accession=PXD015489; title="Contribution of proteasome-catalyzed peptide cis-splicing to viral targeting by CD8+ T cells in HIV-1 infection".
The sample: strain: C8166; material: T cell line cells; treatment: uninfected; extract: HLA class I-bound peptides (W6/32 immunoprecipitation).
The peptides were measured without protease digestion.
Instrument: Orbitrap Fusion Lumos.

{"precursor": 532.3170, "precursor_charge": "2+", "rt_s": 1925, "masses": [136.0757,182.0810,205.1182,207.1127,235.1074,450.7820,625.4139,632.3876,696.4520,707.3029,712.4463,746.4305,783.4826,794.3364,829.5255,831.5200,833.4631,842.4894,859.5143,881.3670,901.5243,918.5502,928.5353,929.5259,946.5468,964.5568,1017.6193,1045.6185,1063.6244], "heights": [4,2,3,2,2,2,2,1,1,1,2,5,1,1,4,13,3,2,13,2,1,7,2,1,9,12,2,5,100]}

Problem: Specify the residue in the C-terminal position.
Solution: That is valine (V).

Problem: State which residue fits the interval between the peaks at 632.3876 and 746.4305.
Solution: The gap amounts to 114.0429; the matching residue is asparagine (N) at residue mass 114.0429.

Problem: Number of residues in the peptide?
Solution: Number of residues: 9.

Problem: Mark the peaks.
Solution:
imm. Y: 136.0757
y2: 205.1182
a2: 207.1127
b2: 235.1074
y8++: 450.7820
b5: 632.3876
b6: 746.4305
y7: 829.5255
a7: 831.5200
b7-NH3: 842.4894
b7: 859.5143
a8: 918.5502
b8-H2O: 928.5353
b8-NH3: 929.5259
b8: 946.5468
precursor: 1063.6244

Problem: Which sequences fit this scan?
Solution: YALRKNISV (99%)

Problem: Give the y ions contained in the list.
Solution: y2, y7 and y8.

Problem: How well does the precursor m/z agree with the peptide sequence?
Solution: The error is +0.8 ppm, given a calculated m/z of 532.3166.